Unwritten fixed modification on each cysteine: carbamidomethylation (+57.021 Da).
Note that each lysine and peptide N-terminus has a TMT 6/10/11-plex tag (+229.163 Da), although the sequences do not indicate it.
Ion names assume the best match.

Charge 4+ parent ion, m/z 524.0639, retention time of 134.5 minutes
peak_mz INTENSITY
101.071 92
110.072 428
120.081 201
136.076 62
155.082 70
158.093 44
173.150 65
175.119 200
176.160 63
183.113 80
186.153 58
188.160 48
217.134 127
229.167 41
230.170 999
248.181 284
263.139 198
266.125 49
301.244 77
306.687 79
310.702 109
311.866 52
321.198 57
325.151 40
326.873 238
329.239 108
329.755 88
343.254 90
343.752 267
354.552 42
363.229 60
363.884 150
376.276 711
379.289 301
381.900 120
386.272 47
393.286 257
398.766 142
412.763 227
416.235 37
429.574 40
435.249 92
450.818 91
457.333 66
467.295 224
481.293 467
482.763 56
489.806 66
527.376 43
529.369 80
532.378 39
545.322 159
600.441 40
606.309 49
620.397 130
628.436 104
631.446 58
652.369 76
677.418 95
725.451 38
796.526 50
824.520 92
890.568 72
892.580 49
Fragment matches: {"imm. Q": 101.071, "imm. H": 110.072, "imm. F": 120.081, "cleaved tag": 230.170, "b3²⁺": 306.687, "y3²⁺": 310.702, "b6³⁺": 321.198, "b4²⁺": 363.229, "b7³⁺": 363.884, "y1": 376.276, "b1": 386.272, "b5²⁺": 412.763, "b9³⁺": 435.249, "b6²⁺": 481.293, "b7²⁺": 545.322, "y3": 620.397, "b9²⁺": 652.369, "y4": 677.418, "b4": 725.451, "a5": 796.526, "b5": 824.520}
Best hit: RPELVHQVDLGPFK (almost certain, 99%)
Modified residues: only the fixed ones
Chemical formula: C91[13C]8H159N23[15N]2O24
Error: +3.2 ppm
Cleavages seen: 10 of 13
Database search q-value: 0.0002

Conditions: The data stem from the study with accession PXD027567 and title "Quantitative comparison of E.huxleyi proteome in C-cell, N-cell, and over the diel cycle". organism=Emiliania huxleyi. The digesting enzyme was trypsin. Mass spectrometer: Q Exactive HF. Fragmentation method: HCD.